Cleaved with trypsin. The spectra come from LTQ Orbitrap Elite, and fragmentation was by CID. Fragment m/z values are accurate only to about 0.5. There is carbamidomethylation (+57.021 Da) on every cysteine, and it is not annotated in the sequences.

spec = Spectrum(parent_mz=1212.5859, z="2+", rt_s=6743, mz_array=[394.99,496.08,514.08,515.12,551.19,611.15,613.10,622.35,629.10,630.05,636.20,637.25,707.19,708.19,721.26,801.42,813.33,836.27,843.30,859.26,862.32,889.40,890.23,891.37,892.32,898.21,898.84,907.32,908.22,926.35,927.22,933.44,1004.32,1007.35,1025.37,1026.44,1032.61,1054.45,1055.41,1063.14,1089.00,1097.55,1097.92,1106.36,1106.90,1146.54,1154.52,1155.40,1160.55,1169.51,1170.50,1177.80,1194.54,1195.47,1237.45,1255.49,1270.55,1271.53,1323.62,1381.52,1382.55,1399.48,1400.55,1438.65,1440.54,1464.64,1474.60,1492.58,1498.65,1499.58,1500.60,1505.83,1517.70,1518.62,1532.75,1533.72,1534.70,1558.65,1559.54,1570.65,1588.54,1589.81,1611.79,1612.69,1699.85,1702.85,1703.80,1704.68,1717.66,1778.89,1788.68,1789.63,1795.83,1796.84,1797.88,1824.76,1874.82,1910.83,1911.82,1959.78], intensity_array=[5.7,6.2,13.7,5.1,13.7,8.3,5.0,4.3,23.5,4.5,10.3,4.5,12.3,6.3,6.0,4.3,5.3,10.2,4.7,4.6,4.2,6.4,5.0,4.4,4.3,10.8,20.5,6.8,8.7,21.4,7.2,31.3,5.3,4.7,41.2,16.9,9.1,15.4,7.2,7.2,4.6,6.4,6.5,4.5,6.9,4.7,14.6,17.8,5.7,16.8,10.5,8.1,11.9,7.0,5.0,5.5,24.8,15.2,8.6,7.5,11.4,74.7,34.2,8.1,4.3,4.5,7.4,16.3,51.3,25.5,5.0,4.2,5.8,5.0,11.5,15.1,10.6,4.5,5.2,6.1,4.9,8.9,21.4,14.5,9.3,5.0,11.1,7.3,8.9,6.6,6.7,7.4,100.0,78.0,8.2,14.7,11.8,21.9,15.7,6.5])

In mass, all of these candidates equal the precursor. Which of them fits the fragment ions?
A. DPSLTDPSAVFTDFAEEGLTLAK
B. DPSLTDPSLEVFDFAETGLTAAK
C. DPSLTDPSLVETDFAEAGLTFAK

Candidate C.

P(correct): 0.90
Explained peaks:
* 1795.83 = y17
* 1796.84 = y17 isotope
* 1399.48 = y13
* 1498.65 = y14
* 1025.37 = b10
* 1400.55 = y13 isotope
* 1270.55 = y12
* 629.10 = b6
* 1910.83 = y18
* 926.35 = b9
* 1611.79 = y15
* 898.84 = y17^2+
* 1026.44 = b10 isotope
* 1169.51 = y11
* 1911.82 = y18 isotope
* 1054.45 = y10
* 1271.53 = y12 isotope
* 1154.52 = b11
* 1612.69 = y15 isotope
* 514.08 = b5
* 707.19 = y7
* 1382.55 = y13-NH3
* 1170.50 = y11 isotope
* 636.20 = y6
* 836.27 = y8
* 1717.66 = b16
* 908.22 = b9-H2O
* 611.15 = b6-H2O
* 1381.52 = y13-H2O
* 1789.63 = b17 isotope
* 1063.14 = y20^2+
* 1055.41 = y10 isotope
* 927.22 = b9 isotope
* 907.32 = y9
* 1788.68 = b17
* 1778.89 = y17-NH3
* 496.08 = b5-H2O
* 1570.65 = b15-H2O
* 1517.70 = b14
* 394.99 = b4-H2O
* 1255.49 = b12
* 813.33 = b8
* 515.12 = b5 isotope
* 1518.62 = b14 isotope
* 1237.45 = b12-H2O
* 1588.54 = b15
* 1007.35 = b10-H2O
* 630.05 = b6 isotope
* 637.25 = y6 isotope